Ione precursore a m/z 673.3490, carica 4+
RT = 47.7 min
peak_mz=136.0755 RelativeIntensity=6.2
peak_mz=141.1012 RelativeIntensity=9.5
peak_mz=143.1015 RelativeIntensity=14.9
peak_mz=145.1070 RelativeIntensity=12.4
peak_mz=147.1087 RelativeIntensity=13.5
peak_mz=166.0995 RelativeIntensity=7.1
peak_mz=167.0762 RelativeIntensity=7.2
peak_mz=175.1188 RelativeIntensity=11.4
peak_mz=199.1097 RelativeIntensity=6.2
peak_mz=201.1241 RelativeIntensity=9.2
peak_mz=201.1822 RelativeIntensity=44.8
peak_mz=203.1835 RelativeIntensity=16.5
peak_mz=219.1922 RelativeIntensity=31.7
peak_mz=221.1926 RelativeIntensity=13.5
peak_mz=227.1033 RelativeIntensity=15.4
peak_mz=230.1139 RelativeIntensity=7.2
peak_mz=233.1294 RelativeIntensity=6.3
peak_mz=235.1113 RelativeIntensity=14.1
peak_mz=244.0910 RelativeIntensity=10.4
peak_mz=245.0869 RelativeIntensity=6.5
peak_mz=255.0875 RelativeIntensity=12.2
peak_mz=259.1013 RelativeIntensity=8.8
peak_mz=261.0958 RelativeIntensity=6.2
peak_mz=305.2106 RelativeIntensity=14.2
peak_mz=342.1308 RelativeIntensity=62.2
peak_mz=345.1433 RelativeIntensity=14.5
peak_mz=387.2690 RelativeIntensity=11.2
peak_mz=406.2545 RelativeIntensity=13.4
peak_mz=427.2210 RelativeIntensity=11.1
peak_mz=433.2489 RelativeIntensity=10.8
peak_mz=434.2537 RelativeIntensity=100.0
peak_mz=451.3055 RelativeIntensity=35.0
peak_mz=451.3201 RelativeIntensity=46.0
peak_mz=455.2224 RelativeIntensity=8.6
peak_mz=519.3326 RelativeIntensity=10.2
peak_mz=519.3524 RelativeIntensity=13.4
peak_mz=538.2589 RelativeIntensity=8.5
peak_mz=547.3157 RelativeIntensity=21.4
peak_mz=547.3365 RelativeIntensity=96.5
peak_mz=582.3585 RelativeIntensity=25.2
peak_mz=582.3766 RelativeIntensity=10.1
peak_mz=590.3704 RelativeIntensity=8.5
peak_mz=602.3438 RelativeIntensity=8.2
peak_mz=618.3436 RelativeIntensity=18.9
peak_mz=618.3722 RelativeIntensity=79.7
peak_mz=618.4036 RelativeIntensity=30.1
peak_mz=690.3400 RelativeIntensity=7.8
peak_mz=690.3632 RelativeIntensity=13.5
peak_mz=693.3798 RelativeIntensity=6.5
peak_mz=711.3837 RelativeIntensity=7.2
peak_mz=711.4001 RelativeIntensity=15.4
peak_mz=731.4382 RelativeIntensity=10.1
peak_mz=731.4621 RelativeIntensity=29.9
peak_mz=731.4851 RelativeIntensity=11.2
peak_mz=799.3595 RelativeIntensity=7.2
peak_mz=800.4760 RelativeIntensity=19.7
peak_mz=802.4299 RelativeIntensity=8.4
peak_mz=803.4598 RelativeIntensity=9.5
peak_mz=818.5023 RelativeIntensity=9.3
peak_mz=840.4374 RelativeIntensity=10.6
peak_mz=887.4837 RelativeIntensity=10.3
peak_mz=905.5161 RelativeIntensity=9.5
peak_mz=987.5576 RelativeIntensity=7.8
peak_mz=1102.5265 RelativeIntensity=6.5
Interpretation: [+304.2054]-ELALSSPEDLTQDFEEMK[+304.2054], 99%
PTMs: an iTRAQ 8-plex tag on the N-terminus and an iTRAQ 8-plex tag on K18
Chemical formula: C103[13C]14H188N26[15N]2O41S
Precursor mass error: +1.9 ppm
Explained intensity: 53%
Bonds covered: 11 of 17
Protein: Microtubule associated protein 1A (MAP1A, A0ABI7Z5R3)
Location: 760-777
Taxon: Felis catus
Precursor neutral mass: 2689.367 Da
Order taken from the database: P7-Q12, D13-F14
Fragment matches: internal LS at 201.12, internal PE at 227.10, internal TQ at 230.11, internal QD at 244.09, tag ion at 305.21, internal PED at 342.13, a(1) at 406.25, b(1) at 434.25, y(1) at 451.32, a(2) at 519.35, b(2) at 547.34, y(2) at 582.36, a(3) at 590.37, b(3) at 618.37, y(3)-H2O at 693.38, y(3) at 711.40, b(4) at 731.46, b(5)-H2O at 800.48, b(5) at 818.50, y(4) at 840.44, b(6) at 905.52, y(6) at 1102.53

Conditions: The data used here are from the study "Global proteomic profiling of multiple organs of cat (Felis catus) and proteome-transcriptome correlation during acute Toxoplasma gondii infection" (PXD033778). The sample was obtained from Felis catus. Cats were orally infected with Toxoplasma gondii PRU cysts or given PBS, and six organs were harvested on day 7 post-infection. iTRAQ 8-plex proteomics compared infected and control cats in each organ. Sample details: time: 7 days post-infection. Proteins were digested with trypsin. Instrument for these spectra: TripleTOF 5600.